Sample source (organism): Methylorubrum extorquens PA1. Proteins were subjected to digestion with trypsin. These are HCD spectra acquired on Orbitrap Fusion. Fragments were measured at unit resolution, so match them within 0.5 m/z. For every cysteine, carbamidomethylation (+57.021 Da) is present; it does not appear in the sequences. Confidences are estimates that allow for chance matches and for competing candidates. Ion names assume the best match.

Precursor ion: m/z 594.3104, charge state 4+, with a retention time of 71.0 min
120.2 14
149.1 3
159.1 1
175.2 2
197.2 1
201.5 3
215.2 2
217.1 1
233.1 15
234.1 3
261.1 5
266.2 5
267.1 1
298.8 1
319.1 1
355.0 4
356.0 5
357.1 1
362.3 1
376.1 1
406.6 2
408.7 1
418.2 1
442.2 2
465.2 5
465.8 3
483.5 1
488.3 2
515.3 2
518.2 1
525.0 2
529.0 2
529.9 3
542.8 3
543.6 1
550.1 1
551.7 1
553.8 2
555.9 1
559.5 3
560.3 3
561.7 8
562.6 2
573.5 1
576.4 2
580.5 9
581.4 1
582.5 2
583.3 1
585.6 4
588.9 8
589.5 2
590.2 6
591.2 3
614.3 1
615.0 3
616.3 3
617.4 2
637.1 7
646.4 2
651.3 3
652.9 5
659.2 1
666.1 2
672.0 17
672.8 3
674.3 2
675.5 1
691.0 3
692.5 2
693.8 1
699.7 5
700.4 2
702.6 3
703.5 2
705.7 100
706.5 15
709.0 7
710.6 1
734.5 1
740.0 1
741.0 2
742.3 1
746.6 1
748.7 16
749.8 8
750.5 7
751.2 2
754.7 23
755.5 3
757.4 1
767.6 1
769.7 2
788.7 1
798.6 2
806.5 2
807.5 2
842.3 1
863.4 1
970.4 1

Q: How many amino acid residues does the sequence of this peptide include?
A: Its length is 20 residues.

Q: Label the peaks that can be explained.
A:
m/z 705.7: y18(3+)
m/z 754.7: y19(3+)
m/z 672.0: y17(3+)
m/z 748.7: y19-18(3+) or y19-17(3+)
m/z 233.1: a2
m/z 120.2: imm(F)
m/z 580.5: y10(2+)
m/z 637.1: y11(2+)
m/z 266.2: y4(2+)
m/z 261.1: b2
m/z 529.9: y9(2+)

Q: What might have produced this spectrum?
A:
- LFTGWRDPELTELGIDEARR - 0.99

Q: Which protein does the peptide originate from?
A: 2,3-bisphosphoglycerate-dependent phosphoglycerate mutase (gpmA, A9W5P5), residues 20 to 39.

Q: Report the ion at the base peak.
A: Assignment for m/z 705.7: y18(3+), i.e. the last 18 residues (TGWRDPELTELGIDEARR), charge 3+.

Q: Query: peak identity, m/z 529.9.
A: The peak at m/z 529.9 is y9(2+): the last 9 residues (ELGIDEARR), charge 2+.